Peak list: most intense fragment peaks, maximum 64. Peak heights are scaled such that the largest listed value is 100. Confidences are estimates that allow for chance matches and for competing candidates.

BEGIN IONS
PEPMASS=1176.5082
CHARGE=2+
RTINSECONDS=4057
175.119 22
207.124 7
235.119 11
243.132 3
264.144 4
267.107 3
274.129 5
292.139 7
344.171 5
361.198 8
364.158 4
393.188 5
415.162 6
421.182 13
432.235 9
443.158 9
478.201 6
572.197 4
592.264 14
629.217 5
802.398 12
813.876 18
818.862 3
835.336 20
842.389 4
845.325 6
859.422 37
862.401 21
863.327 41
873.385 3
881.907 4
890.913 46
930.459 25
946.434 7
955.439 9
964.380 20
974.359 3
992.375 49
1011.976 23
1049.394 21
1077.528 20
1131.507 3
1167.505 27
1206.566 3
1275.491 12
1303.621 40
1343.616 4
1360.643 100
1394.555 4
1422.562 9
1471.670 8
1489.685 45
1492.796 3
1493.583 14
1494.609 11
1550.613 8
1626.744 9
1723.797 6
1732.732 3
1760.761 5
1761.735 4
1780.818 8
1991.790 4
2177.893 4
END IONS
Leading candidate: C(pyrocam)ADLEGPHEGPEFAGPIC(cam)AWR (70%)
Observed mass: 2351.002 Da
Peak identities: 1360.643 = y12 | 992.375 = b9 | 890.913 = y16^2 | 1489.685 = y13 | 863.327 = b8 | 1303.621 = y11 | 859.422 = y7 | 1167.505 = parent-H2O^2 | 930.459 = y8 | 1011.976 = y18^2 | 175.119 = y1 | 862.401 = y15^2 | 1049.394 = b10 | 964.380 = a9 | 1077.528 = y9 | 835.336 = a8 | 813.876 = y14^2 | 1493.583 = b14 | 592.264 = y4 | 421.182 = internal EGPH | 1275.491 = b12 | 802.398 = y6 | 235.119 = internal PH | 432.235 = y3 | 1422.562 = b13 | 1626.744 = y14 | 955.439 = y17^2 | 443.158 = b4 | 1471.670 = y13-H2O | 1550.613 = b15 | 1780.818 = y16 | 361.198 = y2 | 292.139 = internal GPH | 946.434 = y17-H2O^2 | 207.124 = internal PH-CO | 415.162 = a4 | 1723.797 = y15 | 845.325 = b8-H2O | 1760.761 = b17 | 629.217 = b6 | 344.171 = y2-NH3 | 2177.893 = b20 | 1394.555 = a13 | 572.197 = b5 | 881.907 = y16-H2O^2 | 364.158 = internal PHE | 1343.616 = y12-NH3 | 842.389 = y7-NH3 | 267.107 = internal HE | 243.132 = internal LE | 1206.566 = y10 | 974.359 = b9-H2O

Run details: Taxon: Moorella thermoacetica ATCC 39073. Spores lysed by bead beating, proteins given a short SDS-PAGE migration and in-gel trypsin digestion; nanoLC C18 75-min gradient on a Q Exactive Plus, data-dependent HCD, label-free spectral counting. Sample conditions: strain: ATCC 39073; material: spores; treatment: sporulation at 55 °C; medium: meat liver agar; extract: total spore protein extract. The proteins had been digested by trypsin. MS instrument: Exactive Plus | fragmentation: HCD.